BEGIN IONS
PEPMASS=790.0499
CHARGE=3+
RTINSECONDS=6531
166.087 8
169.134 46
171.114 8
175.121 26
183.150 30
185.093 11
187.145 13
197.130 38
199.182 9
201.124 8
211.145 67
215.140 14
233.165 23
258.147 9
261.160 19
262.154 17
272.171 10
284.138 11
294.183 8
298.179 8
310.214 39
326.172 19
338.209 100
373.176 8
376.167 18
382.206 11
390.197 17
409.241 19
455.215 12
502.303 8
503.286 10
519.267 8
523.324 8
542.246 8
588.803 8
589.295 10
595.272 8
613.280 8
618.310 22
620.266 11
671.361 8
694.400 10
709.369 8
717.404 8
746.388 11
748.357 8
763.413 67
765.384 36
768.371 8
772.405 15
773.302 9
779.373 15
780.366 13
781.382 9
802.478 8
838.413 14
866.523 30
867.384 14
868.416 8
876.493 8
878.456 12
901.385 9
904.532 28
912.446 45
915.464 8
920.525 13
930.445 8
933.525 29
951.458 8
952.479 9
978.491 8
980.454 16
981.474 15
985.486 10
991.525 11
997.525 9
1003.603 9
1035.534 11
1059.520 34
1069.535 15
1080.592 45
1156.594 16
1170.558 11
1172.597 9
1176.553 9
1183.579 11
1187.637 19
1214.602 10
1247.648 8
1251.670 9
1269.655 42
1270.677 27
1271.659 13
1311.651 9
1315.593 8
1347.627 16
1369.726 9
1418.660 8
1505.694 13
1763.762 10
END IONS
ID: (pyro)-QILAPVEESAC(cam)QFFFDLNEK
Confidence: secure
PTMs: cyclisation to pyroglutamate on the N-terminus and carbamidomethylation on C11; Error: +7.8 ppm; Cleavages seen: 12 of 19; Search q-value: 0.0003; Protein match: CWF19-like protein 1 (CWF19L1, Q69YN2); Position in protein: 278-297; Order not shown by the fragments: Q1-L3, P5-V6, C11-Q12, N18-K20
Assigned peaks:
m/z 197.130: a2+
m/z 258.147: y2-H2O+
m/z 310.214: a3+
m/z 326.172: internal PVE
m/z 338.209: b3+
m/z 373.176: y3-NH3+
m/z 390.197: y3+
m/z 409.241: b4+
m/z 455.215: internal PVEE
m/z 503.286: y4+
m/z 542.246: internal PVEES
m/z 618.310: y5+
m/z 748.357: y6-NH3+
m/z 765.384: y6+
m/z 912.446: y7+
m/z 980.454: y16++
m/z 1059.520: y8+
m/z 1170.558: y9-NH3+
m/z 1347.627: y10+
m/z 1418.660: y11+
m/z 1505.694: y12+
m/z 1763.762: y14+

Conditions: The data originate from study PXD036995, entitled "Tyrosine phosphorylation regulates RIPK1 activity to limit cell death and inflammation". The sample was prepared from Homo sapiens. Sample conditions: strain: HEK293T; material: cells; genotype: overexpression of Flag-tagged human RIPK1; treatment: anti-Flag pull-down of Flag-RIPK1; extract: anti-Flag immunoprecipitate, in-gel tryptic digest. The proteins had been digested by trypsin. Acquisition: HCD on Orbitrap Fusion.